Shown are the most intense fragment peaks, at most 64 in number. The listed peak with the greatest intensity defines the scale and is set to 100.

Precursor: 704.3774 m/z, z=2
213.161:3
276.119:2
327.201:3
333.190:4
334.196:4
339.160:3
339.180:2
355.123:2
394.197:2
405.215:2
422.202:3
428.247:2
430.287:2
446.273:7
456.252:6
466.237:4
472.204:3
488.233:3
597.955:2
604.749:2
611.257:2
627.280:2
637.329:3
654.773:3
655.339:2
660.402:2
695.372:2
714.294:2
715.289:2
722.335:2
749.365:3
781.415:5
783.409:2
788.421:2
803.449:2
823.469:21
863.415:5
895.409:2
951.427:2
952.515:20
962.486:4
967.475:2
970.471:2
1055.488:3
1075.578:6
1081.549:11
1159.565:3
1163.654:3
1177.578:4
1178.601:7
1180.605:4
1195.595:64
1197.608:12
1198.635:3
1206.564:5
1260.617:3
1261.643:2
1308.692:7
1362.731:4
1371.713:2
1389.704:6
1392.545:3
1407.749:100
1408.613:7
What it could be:
#1 VINEEYK[hydroxyisobutyryl]IWK	90%
Chemical formula: C67H102N14O19
Monoisotopic mass: 1406.7446 Da
Precursor mass error: -3.1 ppm
Backbone bonds with an ion: 9 of 9
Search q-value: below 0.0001
Order not shown by the fragments: none
Assigned peaks: 213.161 -> b2, 327.201 -> b3, 333.190 -> y2, 428.247 -> a4, 446.273 -> y3, 456.252 -> b4, 660.402 -> y4, 695.372 -> parent-H2O(2+), 823.469 -> y5, 952.515 -> y6, 962.486 -> b7, 1075.578 -> b8, 1081.549 -> y7, 1177.578 -> y8-H2O, 1195.595 -> y8, 1261.643 -> b9, 1308.692 -> y9, 1407.749 -> parent

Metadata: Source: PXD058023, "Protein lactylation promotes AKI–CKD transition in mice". The sample originates from Mus musculus. Sample conditions: material: kidney. Digestion enzyme: trypsin. The instrument in this experiment was timsTOF Pro. Fragment m/z values are singly charged equivalents where a charge could be assigned, and as recorded otherwise.